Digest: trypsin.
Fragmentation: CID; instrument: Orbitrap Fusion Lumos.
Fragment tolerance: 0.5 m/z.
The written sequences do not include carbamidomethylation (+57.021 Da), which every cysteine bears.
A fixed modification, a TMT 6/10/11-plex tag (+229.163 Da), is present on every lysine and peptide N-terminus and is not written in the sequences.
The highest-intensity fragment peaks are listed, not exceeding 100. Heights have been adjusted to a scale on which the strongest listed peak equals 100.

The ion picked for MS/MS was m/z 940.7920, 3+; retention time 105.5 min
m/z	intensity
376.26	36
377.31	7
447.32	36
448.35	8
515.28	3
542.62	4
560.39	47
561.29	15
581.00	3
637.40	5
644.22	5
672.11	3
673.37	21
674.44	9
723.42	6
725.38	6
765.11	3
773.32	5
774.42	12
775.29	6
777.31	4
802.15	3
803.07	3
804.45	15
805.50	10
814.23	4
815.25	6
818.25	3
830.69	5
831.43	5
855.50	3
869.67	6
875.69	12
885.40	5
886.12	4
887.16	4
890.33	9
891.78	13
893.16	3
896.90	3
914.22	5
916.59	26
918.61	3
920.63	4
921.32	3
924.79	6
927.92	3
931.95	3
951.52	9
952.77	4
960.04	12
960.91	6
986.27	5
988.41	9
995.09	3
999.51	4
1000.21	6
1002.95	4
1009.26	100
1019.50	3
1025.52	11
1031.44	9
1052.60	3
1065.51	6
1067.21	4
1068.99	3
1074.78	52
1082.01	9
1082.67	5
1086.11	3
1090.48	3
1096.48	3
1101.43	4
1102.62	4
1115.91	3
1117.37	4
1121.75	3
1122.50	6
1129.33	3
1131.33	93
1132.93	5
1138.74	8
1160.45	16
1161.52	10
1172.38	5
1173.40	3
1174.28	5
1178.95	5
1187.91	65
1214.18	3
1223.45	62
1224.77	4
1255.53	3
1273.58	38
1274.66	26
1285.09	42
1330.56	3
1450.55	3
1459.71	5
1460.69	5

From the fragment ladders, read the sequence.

Given a precursor m/z of 940.7920 and a charge of 3+, the neutral mass equals 2819.354 Da.

Series: y; read from: C-terminus; start: water plus a proton (19.018):
y1 376.26: +357.24 = K(+229.16)
y2 447.32: +71.06 = A
y3 560.39: +113.07 = L/I
y4 673.37: +112.98 = L/I
y5 804.45: +131.08 = M
y6 951.52: +147.07 = F
The last y ion falls 1868.84 short of MH+, which corresponds to a gap (residues unknown)

We read the b series from the N-terminus, starting from a proton (1.007):
b(n) 515.28: +514.27 = a mass that would fit E + R, or V + W, after taking off the terminal +229.16
b(n) 773.32: +258.04 = a mass that would fit E + E
b(n) 1031.44: +258.12 = a mass that would fit E + E
b(n) 1160.45: +129.01 = E
b(n) 1273.58: +113.13 = L/I
b(n) 1330.56: +56.98 = G
b(n) 1459.71: +129.15 = E

From b 1459.71, y 951.52 and the neutral mass: 410.14 = a gap (residues unknown)

Sequence with mass gaps: [514.27 Da][258.04 Da][258.12 Da]ELGE[410.14 Da]FMLLAK. L is written for L/I.

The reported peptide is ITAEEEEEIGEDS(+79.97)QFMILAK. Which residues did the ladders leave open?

(+229.16)-ITA accounts for the 514.27 gap (calc. 514.332).
EE accounts for the 258.04 gap (calc. 258.085).
EE accounts for the 258.12 gap (calc. 258.085).
DS(+79.97)Q accounts for the 410.14 gap (calc. 410.084).
The peptide's calculated mass is 2819.359 Da.

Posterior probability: 99%
Interpreted peaks: 1009.26 = b15(2+) | 1131.33 = b17(2+) | 1187.91 = b18(2+) | 1223.45 = b19(2+) | 1074.78 = b16(2+) | 560.39 = y3 | 1273.58 = b9 | 376.26 = y1 | 447.32 = y2 | 1274.66 = b9+i | 673.37 = y4 | 1160.45 = b8 | 804.45 = y5 | 561.29 = y3+i | 774.42 = y11(2+) | 960.04 = y14(2+) or b15-H3PO4(2+) | 1025.52 = b16-H3PO4(2+) | 1161.52 = b8+i | 805.50 = y5+i | 1031.44 = b7 | 674.44 = y4+i | 1082.01 = b17-H3PO4(2+) | 951.52 = y6 | 1138.74 = b18-H3PO4(2+) | 448.35 = y2+i | 377.31 = y1+i | 725.38 = y11-H3PO4(2+) | 1460.69 = b11+i | 773.32 = b5 | 1459.71 = b11 | 515.28 = b3 | 1330.56 = b10 | 1255.53 = b9-H2O